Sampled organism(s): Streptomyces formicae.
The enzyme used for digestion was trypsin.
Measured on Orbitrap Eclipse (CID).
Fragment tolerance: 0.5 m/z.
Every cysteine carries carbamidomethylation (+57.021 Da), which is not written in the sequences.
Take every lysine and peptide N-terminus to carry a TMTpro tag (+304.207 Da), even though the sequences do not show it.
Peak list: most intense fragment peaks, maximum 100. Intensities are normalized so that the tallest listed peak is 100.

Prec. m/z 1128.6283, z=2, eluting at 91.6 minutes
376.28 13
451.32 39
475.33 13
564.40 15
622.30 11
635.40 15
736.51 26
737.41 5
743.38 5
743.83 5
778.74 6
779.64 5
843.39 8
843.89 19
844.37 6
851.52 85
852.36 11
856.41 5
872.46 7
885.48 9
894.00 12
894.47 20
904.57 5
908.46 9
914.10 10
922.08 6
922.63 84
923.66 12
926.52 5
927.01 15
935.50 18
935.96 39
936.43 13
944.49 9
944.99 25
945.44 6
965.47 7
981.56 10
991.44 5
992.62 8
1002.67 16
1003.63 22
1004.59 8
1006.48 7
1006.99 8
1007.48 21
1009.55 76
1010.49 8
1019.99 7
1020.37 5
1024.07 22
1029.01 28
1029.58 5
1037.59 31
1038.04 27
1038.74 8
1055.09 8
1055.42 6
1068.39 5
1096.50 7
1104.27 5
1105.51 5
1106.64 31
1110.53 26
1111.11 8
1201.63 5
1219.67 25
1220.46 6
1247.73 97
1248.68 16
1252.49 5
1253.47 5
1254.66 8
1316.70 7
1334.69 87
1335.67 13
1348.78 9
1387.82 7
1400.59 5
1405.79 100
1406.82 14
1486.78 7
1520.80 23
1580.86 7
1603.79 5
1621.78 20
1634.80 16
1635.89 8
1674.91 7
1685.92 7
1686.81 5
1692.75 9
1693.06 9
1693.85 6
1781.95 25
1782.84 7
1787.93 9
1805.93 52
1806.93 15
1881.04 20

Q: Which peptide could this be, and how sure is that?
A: AVFNDGTPIDWTAIK (prob. 0.99)

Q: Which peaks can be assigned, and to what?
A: {"y1+": 451.32, "y2+": 564.40, "y3+": 635.40, "y5+": 922.63, "y6+": 1037.59, "y8+": 1247.73, "y9+": 1348.78, "y10+": 1405.79, "y12+": 1634.80, "y13+": 1781.95, "y14+": 1881.04, "b1+": 376.28, "b2+": 475.33, "b3+": 622.30, "b5+": 851.52, "b6+": 908.46, "b7+": 1009.55, "b8+": 1106.64, "b9+": 1219.67, "b10+": 1334.69, "b12+": 1621.78, "b13+": 1692.75, "b14+": 1805.93, "y5-H2O+": 904.57, "y10-H2O+": 1387.82, "b7-H2O+": 991.44, "b7-NH3+": 992.62, "b9-H2O+": 1201.63, "b10-H2O+": 1316.70, "b12-H2O+": 1603.79, "b13-H2O+": 1674.91, "b14-H2O+": 1787.93, "a7+": 981.56, "y4+ or b4+": 736.51, "y11+ or b11+": 1520.80, "b5+ isotope": 852.36, "y5+ isotope": 923.66, "b7+ isotope": 1010.49, "y8+ isotope": 1248.68, "b10+ isotope": 1335.67, "y10+ isotope": 1406.82, "y12+ isotope": 1635.89, "y13+ isotope": 1782.84, "b14+ isotope": 1806.93}

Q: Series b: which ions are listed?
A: b1, b2, b3, b5, b6, b7, b8, b9, b10, b12, b13 and b14.

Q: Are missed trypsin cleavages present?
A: None present.

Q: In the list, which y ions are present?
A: y1, y2, y3, y5, y6, y8, y9, y10, y12, y13 and y14.

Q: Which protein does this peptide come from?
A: Oligopeptide ABC transporter, periplasmic oligopeptide-binding protein OppA (KY5_0067, A0A291Q0Q4), residues 132 to 146.